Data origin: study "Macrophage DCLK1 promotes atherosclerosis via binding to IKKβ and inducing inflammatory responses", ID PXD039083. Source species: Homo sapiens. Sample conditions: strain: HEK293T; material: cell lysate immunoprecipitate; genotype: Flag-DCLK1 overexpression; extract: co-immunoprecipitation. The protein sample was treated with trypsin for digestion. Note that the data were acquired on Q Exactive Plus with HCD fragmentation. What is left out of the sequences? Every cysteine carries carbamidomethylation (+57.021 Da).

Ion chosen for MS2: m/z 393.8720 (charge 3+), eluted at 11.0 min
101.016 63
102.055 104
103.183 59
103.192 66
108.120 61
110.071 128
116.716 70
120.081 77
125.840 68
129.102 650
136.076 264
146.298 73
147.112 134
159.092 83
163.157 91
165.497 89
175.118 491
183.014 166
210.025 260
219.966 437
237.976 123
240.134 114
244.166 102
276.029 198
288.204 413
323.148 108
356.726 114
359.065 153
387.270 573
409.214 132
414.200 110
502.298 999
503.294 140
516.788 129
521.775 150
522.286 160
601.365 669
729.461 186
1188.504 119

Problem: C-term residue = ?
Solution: It is arginine (R).

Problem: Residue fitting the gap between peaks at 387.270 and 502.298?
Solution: The step is 115.028; aspartate (D) has residue mass 115.027 and matches it.

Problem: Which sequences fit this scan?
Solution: M(ox)SSEKVDVLR, very high

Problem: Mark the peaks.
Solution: 175.118 y1; 288.204 y2; 387.270 y3; 502.298 y4; 601.365 y5; 729.461 y6; 516.788 y9^2; 102.055 E immonium

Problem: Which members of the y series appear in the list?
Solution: y1, y2, y3, y4, y5, y6 and y9.

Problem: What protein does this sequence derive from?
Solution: Cystathionine beta-synthase (CBS, P35520), residues 173 to 182.

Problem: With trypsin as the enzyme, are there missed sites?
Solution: missed=1; after K5.